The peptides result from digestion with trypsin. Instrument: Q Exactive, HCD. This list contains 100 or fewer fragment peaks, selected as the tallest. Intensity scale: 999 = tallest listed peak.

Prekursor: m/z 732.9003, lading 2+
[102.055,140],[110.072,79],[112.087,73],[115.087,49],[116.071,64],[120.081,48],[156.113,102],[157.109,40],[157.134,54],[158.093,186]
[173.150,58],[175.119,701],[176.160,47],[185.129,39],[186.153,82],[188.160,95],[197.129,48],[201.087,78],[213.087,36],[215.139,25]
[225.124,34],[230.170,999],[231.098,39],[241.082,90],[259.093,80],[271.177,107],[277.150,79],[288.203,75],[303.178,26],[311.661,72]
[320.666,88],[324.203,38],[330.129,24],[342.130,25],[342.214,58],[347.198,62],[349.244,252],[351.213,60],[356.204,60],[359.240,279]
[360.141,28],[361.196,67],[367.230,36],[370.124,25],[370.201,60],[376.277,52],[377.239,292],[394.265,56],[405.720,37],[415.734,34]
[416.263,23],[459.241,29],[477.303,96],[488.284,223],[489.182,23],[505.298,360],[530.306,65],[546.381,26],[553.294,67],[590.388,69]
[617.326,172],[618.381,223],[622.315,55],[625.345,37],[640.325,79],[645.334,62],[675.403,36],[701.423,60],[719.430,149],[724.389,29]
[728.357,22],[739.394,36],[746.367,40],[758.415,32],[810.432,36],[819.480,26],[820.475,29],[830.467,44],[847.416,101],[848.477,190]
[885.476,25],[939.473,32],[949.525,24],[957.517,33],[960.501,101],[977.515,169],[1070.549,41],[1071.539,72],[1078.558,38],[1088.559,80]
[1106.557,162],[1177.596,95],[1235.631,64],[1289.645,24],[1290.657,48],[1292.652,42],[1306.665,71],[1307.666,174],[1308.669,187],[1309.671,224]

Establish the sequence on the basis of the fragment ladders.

The neutral mass of the precursor (m/z 732.9003, 2+) is 1463.786 Da.

From a start of water plus a proton (19.018), the y ions read from the C-terminal end:
y1 175.119: +156.101 = R
y2 288.203: +113.084 = L/I
y3 359.240: +71.037 = A
y4 488.284: +129.044 = E
y5 617.326: +129.042 = E
y6 746.367: +129.041 = E
y7 847.416: +101.049 = T
y8 960.501: +113.085 = L/I
y9 1088.559: +128.058 = Q
What is left from the last y ion to MH+: 376.23 = F with the terminal +229.16

Here is the b series, read from the N-terminus and starting from a proton (1.007):
b1 377.239: +376.232 = F with the terminal +229.16
b2 505.298: +128.059 = Q
b3 618.381: +113.083 = L/I
b4 719.430: +101.049 = T
b5 848.477: +129.047 = E
b6 977.515: +129.038 = E
b7 1106.557: +129.042 = E
b8 1177.596: +71.039 = A
Taking water and the last b ion from MH+ leaves 269.19 = maybe L/I + R; order not shown

Matched peptide: [TMT6plex]-FQLTEEEALR. Calculated mass: 1463.782 Da. These steps cannot tell L from I.

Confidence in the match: confident, 99%
Peaks accounted for: 175.119: y1 | 288.203: y2 | 359.240: y3 | 488.284: y4 | 617.326: y5 | 746.367: y6 | 847.416: y7 | 960.501: y8 | 1088.559: y9 | 377.239: b1 | 505.298: b2 | 618.381: b3 | 719.430: b4 | 848.477: b5 | 977.515: b6 | 1106.557: b7 | 1177.596: b8 | 157.109: y1-H2O | 158.093: y1-NH3 | 271.177: y2-NH3 | 342.214: y3-NH3 | 728.357: y6-H2O | 1070.549: y9-H2O | 1071.539: y9-NH3 | 701.423: b4-H2O | 830.467: b5-H2O | 349.244: a1 | 477.303: a2 | 590.388: a3 | 820.475: a5 | 949.525: a6 | 1078.558: a7 | 724.389: parent-NH3^2+ | 157.134: int AL-CO | 185.129: int AL | 197.129: int LT-H2O | 201.087: int EA | 213.087: int TE-H2O | 215.139: int LT | 231.098: int TE | 241.082: int EE-H2O | 259.093: int EE | 330.129: int EEA | 342.130: int TEE-H2O | 360.141: int TEE | 489.182: int TEEE | 102.055: imm E | 112.087: imm R-NH3 | 120.081: imm F | 230.170: intact tag